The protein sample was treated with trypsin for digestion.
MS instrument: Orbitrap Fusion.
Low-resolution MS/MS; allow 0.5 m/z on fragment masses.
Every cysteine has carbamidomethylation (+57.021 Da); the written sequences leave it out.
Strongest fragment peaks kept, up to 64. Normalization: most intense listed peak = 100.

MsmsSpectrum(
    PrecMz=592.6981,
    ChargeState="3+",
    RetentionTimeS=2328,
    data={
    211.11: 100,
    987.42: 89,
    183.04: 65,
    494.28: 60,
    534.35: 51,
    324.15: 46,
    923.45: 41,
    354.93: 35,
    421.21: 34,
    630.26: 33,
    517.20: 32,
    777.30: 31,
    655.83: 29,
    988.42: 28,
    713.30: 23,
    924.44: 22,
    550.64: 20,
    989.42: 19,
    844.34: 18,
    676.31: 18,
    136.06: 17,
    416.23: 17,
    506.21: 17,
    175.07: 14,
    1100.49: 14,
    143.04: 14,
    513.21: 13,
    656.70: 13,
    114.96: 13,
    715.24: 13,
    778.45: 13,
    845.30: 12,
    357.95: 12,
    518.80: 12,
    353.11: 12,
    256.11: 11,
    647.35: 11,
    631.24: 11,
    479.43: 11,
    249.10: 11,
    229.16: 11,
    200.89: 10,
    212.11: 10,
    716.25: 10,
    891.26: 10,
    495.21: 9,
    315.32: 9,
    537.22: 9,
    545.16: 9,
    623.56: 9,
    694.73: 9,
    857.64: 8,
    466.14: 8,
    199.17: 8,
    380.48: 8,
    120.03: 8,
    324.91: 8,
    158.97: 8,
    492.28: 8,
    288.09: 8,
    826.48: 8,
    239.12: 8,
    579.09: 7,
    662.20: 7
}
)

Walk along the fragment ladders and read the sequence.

The 3+ precursor ion, m/z 592.6981, has neutral mass 1775.072 Da.

y ions in order from the C-terminus, measured from water plus a proton (19.018):
y1 175.07: +156.05 = R
y2 288.09: +113.02 = L/I
y3 416.23: +128.14 = K/Q
y4 517.20: +100.97 = T
y5 630.26: +113.06 = L/I
y6 777.30: +147.04 = tentatively F, or M(+15.99)
y8 987.42: +210.12 = possibly L/I + P (order not shown)
y9 1100.49: +113.07 = L/I
From the last y ion to the whole peptide (MH+): 675.59 = a gap (residues unknown)

The b ions, taken from the N-terminus, build up from a proton (1.007):
b2 143.04: +142.03 = tentatively A + A
b3 256.11: +113.07 = L/I
b4 353.11: +97.00 = P
b5 466.14: +113.03 = L/I
b7 676.31: +210.17 = possibly L/I + P (order not shown)

Combined: {142.03}LPL{210.17}L{210.12}{147.04}LT(K/Q)LR. These steps give only the mass of each gap. L stands for leucine or isoleucine, which have the same mass.

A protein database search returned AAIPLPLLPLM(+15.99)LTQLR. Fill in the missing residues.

- AA: calculated 142.074, observed 142.03
- PL: calculated 210.137, observed 210.17
- PL: calculated 210.137, observed 210.12
- M(+15.99): calculated 147.035, observed 147.04
The whole peptide comes to 1775.074 Da, against 1775.072 measured.

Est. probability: 99%
Assigned peaks:
- a2, 114.96
- b2, 143.04
- y1, 175.07
- b3-NH3, 239.12
- b3, 256.11
- y2, 288.09
- b4, 353.11
- y3, 416.23
- b5, 466.14
- y8++, 494.28
- y4, 517.20
- b6-H2O, 545.16
- y9++, 550.64
- y5, 630.26
- y5 isotope, 631.24
- y11++, 655.83
- b7, 676.31
- y6, 777.30
- y6 isotope, 778.45
- y8, 987.42
- y8 isotope, 988.42
- y9, 1100.49